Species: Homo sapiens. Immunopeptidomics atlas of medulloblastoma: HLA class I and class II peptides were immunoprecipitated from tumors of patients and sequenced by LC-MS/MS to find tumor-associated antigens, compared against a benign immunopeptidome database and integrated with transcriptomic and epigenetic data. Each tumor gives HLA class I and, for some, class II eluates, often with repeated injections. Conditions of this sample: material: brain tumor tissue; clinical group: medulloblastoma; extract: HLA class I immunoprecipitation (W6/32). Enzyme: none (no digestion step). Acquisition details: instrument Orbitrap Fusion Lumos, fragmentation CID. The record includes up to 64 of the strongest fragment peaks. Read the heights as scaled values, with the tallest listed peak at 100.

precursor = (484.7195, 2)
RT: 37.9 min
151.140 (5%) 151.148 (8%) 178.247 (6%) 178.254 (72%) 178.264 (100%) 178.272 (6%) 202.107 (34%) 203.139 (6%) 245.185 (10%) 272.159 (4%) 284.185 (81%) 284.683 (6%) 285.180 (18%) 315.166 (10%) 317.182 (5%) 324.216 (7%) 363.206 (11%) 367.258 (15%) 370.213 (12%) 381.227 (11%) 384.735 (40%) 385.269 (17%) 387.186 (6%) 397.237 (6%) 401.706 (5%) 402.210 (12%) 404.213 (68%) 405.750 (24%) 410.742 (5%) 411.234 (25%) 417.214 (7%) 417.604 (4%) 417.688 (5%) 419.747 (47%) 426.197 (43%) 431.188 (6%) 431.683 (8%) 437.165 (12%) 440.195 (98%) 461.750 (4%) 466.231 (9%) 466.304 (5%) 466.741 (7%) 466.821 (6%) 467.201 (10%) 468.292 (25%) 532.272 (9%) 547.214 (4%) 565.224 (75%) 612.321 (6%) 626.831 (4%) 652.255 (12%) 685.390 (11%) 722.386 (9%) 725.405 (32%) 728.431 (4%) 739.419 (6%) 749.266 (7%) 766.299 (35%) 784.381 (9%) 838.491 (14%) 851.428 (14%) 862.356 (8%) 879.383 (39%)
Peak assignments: 203.139: y2; 317.182: y3; 404.213: y4; 532.272: y5; 437.165: b4; 565.224: b5; 652.255: b6; 766.299: b7; 879.383: b8; 387.186: y4-NH3; 547.214: b5-H2O; 749.266: b7-NH3; 862.356: b8-NH3; 315.166: internal SNI
Likeliest peptide: SSDFQSNIA, probability 0.99
Molecular formula: C40H61N11O17 | Precursor error: -0.3 ppm | Cleavages seen: 5 of 8 | From protein: Heterogeneous nuclear ribonucleoprotein H (HNRNPH1, P31943) | Protein positions: 441-449 | Observed mass: 967.424 Da | Residues the ladder does not order: S1-F4